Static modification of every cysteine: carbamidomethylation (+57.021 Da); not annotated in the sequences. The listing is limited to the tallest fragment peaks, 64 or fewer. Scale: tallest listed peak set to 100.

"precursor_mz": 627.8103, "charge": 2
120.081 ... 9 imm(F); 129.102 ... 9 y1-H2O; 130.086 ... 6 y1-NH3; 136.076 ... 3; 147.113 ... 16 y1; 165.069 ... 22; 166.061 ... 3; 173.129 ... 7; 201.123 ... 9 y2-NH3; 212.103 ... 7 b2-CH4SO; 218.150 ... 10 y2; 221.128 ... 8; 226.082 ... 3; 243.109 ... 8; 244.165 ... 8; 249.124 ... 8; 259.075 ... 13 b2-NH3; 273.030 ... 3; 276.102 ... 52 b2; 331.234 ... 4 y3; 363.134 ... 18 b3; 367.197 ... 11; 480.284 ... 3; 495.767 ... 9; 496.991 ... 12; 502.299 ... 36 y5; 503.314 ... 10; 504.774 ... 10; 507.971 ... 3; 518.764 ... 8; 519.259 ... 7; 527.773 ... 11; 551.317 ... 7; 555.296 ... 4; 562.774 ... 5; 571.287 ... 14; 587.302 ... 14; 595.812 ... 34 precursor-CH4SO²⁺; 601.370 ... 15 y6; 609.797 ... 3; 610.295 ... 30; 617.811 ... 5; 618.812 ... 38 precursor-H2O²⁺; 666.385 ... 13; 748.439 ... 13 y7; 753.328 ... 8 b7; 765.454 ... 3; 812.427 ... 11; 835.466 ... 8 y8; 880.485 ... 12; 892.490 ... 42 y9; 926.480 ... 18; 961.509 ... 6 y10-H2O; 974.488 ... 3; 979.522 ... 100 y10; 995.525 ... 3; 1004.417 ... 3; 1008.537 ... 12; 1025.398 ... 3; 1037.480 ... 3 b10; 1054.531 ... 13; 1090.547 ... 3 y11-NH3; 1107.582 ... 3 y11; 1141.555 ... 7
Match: M(+15.99)QSGSFVGNLAK (99%)
Molecular formula: C53H87N15O18S | Precursor error: -1.1 ppm | Matched intensity: 58% | Protein: Protocadherin beta-11 (PCDHB11, Q9Y5F2) | Residues: 39-50 | Organism: Homo sapiens | Observed mass: 1253.606 Da | Order not fixed by the main ion series: G8-N9

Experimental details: Sample source (organism): Homo sapiens. Fragment ions were generated by HCD.